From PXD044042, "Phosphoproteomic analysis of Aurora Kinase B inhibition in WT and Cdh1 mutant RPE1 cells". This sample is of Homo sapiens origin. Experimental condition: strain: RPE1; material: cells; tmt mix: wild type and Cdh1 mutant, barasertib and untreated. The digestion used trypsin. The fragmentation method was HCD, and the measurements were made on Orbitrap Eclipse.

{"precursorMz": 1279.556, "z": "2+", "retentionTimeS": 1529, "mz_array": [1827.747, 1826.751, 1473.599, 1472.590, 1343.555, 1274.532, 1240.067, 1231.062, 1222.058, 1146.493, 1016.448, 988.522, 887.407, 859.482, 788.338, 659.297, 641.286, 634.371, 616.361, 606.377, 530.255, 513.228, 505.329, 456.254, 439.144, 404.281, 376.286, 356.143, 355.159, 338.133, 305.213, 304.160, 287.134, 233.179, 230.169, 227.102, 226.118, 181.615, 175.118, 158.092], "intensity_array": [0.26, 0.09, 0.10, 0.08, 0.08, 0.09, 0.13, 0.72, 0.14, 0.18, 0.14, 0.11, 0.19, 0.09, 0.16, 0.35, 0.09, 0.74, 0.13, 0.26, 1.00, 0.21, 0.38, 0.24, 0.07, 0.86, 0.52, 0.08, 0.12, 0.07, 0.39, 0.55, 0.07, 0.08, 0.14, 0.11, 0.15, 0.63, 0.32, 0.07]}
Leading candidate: [TMTpro]-VTEPQEES[Phospho]EEEVEEPEER (confidence 0.99)
PTMs: a TMTpro tag on the N-terminus and phosphorylation on S8
Elemental formula: C96[13C]7H162N23[15N]2O48P
Share of listed intensity explained: 75%
Bonds covered: 13 of 17
Taxon: Homo sapiens
Observed mass: 2557.097 Da
Termini: one end was not made by the enzyme
Residues whose order the peaks leave open: P4-Q5, E7-S8, P15-E16
Interpreted peaks:
* 158.092 = y(1)-NH3
* 175.118 = y(1)
* 226.118 = int(PQ)
* 227.102 = int(EP)
* 287.134 = y(2)-NH3
* 304.160 = y(2)
* 305.213 = cleaved tag
* 338.133 = int(EEP-H2O)
* 355.159 = int(EPQ)
* 356.143 = int(EEP)
* 376.286 = a(1)
* 404.281 = b(1)
* 505.329 = b(2)
* 513.228 = y(4)-NH3
* 530.255 = y(4)
* 606.377 = a(3)
* 616.361 = b(3)-H2O
* 634.371 = b(3)
* 641.286 = y(5)-H2O
* 659.297 = y(5)
* 788.338 = y(6)
* 859.482 = b(5)
* 887.407 = y(7)
* 988.522 = b(6)
* 1016.448 = y(8)
* 1274.532 = y(10)
* 1343.555 = y(11)-H3PO4
* 1472.590 = y(12)-H3PO4
* 1473.599 = y(12)-H3PO4 13C
* 1826.751 = y(15)-H3PO4